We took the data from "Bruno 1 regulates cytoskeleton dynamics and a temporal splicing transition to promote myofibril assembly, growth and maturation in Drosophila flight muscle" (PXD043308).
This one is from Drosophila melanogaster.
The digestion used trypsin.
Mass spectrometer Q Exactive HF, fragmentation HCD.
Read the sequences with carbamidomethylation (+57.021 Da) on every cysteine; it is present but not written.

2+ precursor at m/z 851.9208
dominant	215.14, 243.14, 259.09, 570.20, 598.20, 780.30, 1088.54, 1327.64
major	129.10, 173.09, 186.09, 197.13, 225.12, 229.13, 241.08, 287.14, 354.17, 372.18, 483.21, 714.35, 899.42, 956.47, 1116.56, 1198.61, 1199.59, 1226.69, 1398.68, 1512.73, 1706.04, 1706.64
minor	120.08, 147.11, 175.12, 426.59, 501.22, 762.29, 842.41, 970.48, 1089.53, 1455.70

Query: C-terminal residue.
The residue is threonine (T).

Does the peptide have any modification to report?
No, none.

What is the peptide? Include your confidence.
  ELEELGERLEEAGGAT	0.90

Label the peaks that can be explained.
173.09 = y2-H2O+, 186.09 = int(AGG), 215.14 = a2+, 225.12 = b2-H2O+, 243.14 = b2+, 287.14 = y4-H2O+, 354.17 = b3-H2O+, 372.18 = b3+, 483.21 = b4-H2O+, 501.22 = b4+, 956.47 = b8+, 1089.53 = y11+, 1198.61 = b10+, 1327.64 = b11+, 1398.68 = b12+, 1455.70 = b13+, 1512.73 = b14+